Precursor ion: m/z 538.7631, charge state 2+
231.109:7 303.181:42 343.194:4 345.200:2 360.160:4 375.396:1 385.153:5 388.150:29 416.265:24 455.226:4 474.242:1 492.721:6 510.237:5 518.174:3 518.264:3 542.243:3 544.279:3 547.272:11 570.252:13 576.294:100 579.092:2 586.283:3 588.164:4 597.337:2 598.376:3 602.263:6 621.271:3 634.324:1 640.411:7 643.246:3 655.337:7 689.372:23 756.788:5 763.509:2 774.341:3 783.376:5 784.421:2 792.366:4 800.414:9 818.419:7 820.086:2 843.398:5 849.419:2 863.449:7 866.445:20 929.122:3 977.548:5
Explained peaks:
- 303.181: y2 +QR
- 416.265: y3 +L
- 576.294: y4 +C(+57.02)
- 689.372: y5 +L
- 818.419: y6 +E
- 388.150: b3 +(-17.03)-QFE
- 774.341: b6 +LC(+57.02)L
- 800.414: y6-H2O
- 474.242: y7-H2O^2+
- 643.246: b5-H2O
- 231.109: a2
- 360.160: a3
Possible peptides:
1. (-17.03)-QFELC(+57.02)LQR | 99%
Modifications: cyclisation to pyroglutamate on the N-terminus and carbamidomethylation on C5 | Calculated monoisotopic mass: 1075.5121 Da | Share of listed intensity explained: 60% | Cleavages seen: 5 of 7 | Measured neutral mass: 1075.512 Da

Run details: The sample was prepared from Arabidopsis thaliana. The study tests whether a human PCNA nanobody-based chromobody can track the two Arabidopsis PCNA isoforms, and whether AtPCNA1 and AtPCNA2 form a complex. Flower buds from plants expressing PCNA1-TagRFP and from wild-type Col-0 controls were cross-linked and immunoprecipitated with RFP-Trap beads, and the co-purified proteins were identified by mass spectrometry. Conditions of this sample: material: flower buds; genotype: pPCNA1-PCNA1-TagRFP expressing; treatment: pull-down with RFP-Trap; extract: formaldehyde cross-linked RFP-Trap immunoprecipitate. Peptides were produced with trypsin as the protease. The measurements were made on timsTOF Pro 2.